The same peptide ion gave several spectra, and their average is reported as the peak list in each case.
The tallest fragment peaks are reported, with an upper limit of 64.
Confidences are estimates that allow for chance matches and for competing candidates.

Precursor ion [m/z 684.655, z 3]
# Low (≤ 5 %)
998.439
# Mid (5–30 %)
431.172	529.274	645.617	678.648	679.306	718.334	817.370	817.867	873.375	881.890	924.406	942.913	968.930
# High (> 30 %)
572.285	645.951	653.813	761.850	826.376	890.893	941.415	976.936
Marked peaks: y10(2+) at 572.285, y11(2+) +Y at 653.813, y12(2+) +E at 718.334, y13(2+) +S at 761.850, y14(2+) +E at 826.376, y15(2+) +E at 890.893, y16(2+) +T at 941.415, y17(2+) +A at 976.936, y14-H2O(2+) at 817.370, y14-NH3(2+) at 817.867, y15-H2O(2+) at 881.890, precursor-H2O(3+) at 678.648, internal-ATEE at 431.172
Best hit: VATEESEYSEGLRPEEAR, 90%
Calculated monoisotopic mass: 2050.9443 Da
Order not shown by the fragments: S9-R18

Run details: The sample was obtained from Zea mays. Ions fragmented via CID.